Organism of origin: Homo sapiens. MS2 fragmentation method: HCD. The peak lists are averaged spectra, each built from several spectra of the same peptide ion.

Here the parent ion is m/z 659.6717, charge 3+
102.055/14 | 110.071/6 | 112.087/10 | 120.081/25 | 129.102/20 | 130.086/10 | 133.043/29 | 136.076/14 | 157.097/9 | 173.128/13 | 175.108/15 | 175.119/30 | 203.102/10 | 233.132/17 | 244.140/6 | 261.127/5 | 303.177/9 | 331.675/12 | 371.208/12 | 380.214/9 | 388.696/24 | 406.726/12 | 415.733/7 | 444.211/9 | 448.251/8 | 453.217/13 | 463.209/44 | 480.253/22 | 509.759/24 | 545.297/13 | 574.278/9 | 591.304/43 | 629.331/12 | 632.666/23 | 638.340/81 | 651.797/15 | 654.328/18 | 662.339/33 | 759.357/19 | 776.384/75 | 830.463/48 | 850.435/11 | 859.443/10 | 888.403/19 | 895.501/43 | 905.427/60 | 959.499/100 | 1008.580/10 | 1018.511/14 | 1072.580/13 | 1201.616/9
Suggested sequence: M(ox)IQRLTAEIENAKC(cam)QR 0.99
PTMs: oxidation on M1 and carbamidomethylation on C14
Chemical formula: C80H141N27O27S2
Monoisotopic mass: 1975.9932 Da
Bond coverage: 11 of 15
Assignments: [(959.499, "b8"), (638.340, "prec-CH4SO^3+"), (776.384, "y6"), (905.427, "y7"), (830.463, "b7"), (463.209, "y3"), (895.501, "b8-CH4SO"), (591.304, "y4"), (662.339, "y5"), (175.119, "y1"), (133.043, "imm(C(cam))"), (388.696, "y6^2+"), (509.759, "y8^2+"), (480.253, "b8^2+"), (759.357, "y6-NH3"), (888.403, "y7-NH3"), (233.132, "a2"), (1018.511, "y8"), (102.055, "imm(E)"), (1072.580, "b9"), (453.217, "y7^2+"), (406.726, "b7-H2O^2+"), (331.675, "y5^2+"), (371.208, "b6-H2O^2+"), (850.435, "y14-NH3^2+"), (1008.580, "b9-CH4SO"), (112.087, "imm(R-NH3)"), (380.214, "b6^2+"), (303.177, "y2"), (574.278, "y9^2+"), (1201.616, "b10"), (444.211, "y7-H2O^2+"), (415.733, "b7^2+"), (261.127, "b2")]